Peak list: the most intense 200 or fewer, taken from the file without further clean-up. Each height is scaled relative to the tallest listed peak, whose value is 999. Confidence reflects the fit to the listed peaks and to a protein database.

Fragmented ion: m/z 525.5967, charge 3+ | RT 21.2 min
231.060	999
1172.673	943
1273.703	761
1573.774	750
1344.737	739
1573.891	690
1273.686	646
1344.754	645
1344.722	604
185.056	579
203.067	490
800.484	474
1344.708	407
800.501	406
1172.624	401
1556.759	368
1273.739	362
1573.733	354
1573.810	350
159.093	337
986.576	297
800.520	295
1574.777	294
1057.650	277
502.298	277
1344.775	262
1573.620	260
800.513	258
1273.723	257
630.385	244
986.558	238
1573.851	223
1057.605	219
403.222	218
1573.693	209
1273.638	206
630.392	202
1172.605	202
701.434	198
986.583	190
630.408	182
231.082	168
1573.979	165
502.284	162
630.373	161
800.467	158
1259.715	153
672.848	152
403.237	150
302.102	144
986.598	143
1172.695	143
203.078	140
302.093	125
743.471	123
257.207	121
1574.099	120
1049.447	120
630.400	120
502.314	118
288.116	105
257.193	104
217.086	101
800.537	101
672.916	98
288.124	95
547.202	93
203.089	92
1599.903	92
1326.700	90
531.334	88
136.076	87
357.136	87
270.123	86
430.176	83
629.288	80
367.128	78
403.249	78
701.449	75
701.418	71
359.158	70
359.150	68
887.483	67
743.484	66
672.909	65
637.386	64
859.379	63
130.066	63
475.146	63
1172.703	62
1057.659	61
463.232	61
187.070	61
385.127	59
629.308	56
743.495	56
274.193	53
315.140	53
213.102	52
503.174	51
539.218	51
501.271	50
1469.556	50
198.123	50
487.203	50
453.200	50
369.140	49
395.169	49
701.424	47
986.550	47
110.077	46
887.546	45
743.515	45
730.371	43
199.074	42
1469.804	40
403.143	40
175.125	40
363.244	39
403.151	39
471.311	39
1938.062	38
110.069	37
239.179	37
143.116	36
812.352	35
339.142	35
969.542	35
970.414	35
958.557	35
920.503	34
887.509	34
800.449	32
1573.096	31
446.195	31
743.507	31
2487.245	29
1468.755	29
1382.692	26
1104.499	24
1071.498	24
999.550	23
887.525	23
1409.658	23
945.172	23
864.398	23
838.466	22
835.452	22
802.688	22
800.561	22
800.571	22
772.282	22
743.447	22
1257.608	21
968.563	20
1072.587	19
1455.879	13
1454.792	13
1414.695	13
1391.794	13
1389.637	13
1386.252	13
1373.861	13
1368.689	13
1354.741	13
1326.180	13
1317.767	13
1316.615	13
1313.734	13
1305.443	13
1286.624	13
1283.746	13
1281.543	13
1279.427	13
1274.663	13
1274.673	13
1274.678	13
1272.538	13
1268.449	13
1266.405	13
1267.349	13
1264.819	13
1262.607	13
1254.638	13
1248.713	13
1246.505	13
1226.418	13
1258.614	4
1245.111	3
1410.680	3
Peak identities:
y3 403.237
y4 502.298
y5 630.392
y6 743.471
y7 800.501
y8 986.576
y9 1057.605
y10 1172.624
y11 1273.686
y12 1344.722
y13++ 730.371
b2 231.060
b3 302.102
b4 403.143
y8-H2O 968.563
y8-NH3 969.542
y12-H2O 1326.700
b4-H2O 385.127
a2 203.067
precursor 1574.777
int DAT 288.116
int ATDA 359.158
imm. W 159.093
Putative peptide: DDATDAWGIKVERV - very high, 99%
Theoretical neutral mass: 1573.7736 Da
Error: -3.4 ppm
Cleavages seen: 11 of 13
Taxon: Homo sapiens
Measured neutral mass: 1573.768 Da
Residues the ladder does not order: E12-V14

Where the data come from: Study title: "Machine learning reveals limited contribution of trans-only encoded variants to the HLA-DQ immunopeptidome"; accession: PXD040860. The analysed material came from Homo sapiens. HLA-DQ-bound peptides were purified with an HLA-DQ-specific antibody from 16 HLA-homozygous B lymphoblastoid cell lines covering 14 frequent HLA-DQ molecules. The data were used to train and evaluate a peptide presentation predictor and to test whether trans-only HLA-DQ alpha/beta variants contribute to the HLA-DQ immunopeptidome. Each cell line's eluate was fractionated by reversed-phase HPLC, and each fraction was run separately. Conditions of this sample: run type: fraction series; strain: IHW09072; material: HLA-homozygous B lymphoblastoid cells; medium: RPMI with 15% fetal bovine serum and sodium pyruvate; extract: HLA-DQ-bound peptides (SPVL3 antibody affinity eluate); fraction: RP-HPLC fraction 21. Digestion: none; peptides measured without protease treatment. The mass spectrometer used for acquisition was TripleTOF 5600.